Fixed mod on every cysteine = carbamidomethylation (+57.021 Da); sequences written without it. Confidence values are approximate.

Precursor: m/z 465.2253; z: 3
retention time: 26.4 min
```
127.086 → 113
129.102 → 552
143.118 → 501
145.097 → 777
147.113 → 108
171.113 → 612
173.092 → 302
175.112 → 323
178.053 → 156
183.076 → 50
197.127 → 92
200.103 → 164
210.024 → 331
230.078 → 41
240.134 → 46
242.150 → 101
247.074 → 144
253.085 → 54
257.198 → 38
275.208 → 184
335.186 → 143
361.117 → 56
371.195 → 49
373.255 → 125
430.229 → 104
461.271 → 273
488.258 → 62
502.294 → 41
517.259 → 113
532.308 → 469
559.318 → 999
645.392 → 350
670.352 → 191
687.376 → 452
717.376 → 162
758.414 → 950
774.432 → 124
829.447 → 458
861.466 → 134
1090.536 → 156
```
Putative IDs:
1) TAMDNSEIAGEKK, 0.99
Mods: none
Molecular formula: C56H96N16O23S
Mass error: -1.0 ppm
Matched intensity: 37%
Bonds covered: 10 of 12
Protein: MICOS complex subunit Mic60 (Immt, Q8CAQ8)
Species: Mus musculus
Assigned peaks:
- y1-H2O, 129.102
- a2, 145.097
- y1, 147.113
- b2, 173.092
- IAG internal, 242.150
- y2-H2O, 257.198
- y2, 275.208
- MDN internal, 361.117
- EIAG internal, 371.195
- y4, 461.271
- y9²⁺, 488.258
- y5, 532.308
- y6, 645.392
- y7, 774.432
- y8, 861.466
- y10, 1090.536

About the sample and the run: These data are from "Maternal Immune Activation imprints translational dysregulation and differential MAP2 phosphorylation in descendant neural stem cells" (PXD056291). Material from Mus musculus was analysed. Urea lysis, DTT/IAM, trypsin bead digestion, desalting and TiO2 phosphopeptide enrichment on AssayMAP Bravo; nanoLC (90 min gradient) on Q Exactive Plus, data-dependent HCD. Sample details: material: neural stem cell line from fetal forebrain. Digestion protease: trypsin.